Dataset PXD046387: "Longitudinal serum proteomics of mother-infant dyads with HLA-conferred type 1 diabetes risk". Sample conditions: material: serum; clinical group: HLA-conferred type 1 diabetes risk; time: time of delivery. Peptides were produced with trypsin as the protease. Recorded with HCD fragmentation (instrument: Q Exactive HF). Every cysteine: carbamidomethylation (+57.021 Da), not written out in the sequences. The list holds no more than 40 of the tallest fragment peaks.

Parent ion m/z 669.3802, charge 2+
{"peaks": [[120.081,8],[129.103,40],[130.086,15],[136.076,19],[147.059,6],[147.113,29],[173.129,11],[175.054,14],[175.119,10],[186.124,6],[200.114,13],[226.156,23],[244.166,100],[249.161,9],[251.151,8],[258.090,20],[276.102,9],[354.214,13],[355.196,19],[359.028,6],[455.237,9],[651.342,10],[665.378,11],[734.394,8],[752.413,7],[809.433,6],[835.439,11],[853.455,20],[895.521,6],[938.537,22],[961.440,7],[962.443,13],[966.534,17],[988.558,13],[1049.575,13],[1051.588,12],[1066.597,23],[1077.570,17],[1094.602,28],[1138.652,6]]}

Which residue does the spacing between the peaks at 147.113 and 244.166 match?
The residue matching the gap of 97.053 is proline (P), residue mass 97.053.

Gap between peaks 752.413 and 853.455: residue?
Measured gap 101.042 versus residue mass 101.048: a match to threonine (T).

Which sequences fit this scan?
{"(carb)-RPASPISTIQPK": 0.85}

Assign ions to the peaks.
{"147.113": "y_1 +K", "244.166": "y_2 +P", "1138.652": "y_11", "200.114": "b_1 +(carb)-R", "455.237": "b_4 +PAS", "665.378": "b_6 +PI", "752.413": "b_7 +S", "853.455": "b_8 +T", "966.534": "b_9 +I", "1094.602": "b_10 +Q", "129.103": "y_1-H2O", "130.086": "y_1-NH3", "226.156": "y_2-H2O", "354.214": "y_3-H2O", "355.196": "y_3-NH3", "734.394": "b_7-H2O", "835.439": "b_8-H2O", "1077.570": "b_10-NH3", "1066.597": "a_10"}